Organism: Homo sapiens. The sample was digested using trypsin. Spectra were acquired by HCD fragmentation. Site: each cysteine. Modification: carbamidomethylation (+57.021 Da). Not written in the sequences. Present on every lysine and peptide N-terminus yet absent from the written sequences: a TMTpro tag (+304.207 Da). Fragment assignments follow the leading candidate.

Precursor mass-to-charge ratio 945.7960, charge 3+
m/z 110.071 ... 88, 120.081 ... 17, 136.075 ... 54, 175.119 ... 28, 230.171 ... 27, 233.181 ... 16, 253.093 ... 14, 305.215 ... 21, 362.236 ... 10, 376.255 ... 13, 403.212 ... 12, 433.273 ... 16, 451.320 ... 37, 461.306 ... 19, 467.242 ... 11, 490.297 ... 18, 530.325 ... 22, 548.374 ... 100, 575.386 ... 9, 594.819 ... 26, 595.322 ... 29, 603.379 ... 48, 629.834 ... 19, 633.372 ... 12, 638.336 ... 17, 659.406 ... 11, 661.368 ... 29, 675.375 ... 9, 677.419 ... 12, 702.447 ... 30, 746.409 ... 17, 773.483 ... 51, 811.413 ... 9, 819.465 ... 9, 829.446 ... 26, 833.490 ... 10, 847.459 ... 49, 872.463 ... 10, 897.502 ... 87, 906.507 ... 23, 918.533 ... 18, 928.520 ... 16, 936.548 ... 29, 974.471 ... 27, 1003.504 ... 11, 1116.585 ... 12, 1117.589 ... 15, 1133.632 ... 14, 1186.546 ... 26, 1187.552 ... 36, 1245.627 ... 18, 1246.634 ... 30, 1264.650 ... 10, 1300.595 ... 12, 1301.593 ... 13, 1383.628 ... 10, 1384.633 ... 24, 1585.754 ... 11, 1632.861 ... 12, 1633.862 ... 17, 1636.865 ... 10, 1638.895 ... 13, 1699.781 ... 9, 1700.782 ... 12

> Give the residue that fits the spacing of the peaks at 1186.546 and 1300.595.
Taking the difference yields 114.049, in agreement with asparagine (N), residue mass 114.043.

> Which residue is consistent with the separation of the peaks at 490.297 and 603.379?
The distance between the peaks is 113.082, which fits the residue mass of leucine or isoleucine (L/I), 113.084.

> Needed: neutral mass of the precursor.
The m/z less the proton mass (1.00728), all multiplied by 3, is 2834.366 Da.

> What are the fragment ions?
110.071: immonium H
120.081: immonium F
136.075: immonium Y
175.119: y1
305.215: intact tag
376.255: b1
490.297: b2
575.386: a3
594.819: b8^2+
595.322: b8^2+ M+1
603.379: b3
638.336: b9^2+
702.447: b4
773.483: b5
811.413: y6
918.533: b6-H2O
936.548: b6
974.471: y7
1186.546: y9
1187.552: y9 M+1
1300.595: y10
1301.593: y10 M+1
1383.628: y11-CH4SO

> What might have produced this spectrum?
ANIVAYHDSIM(+15.99)NPDYNVEFFR
Match confidence: very strong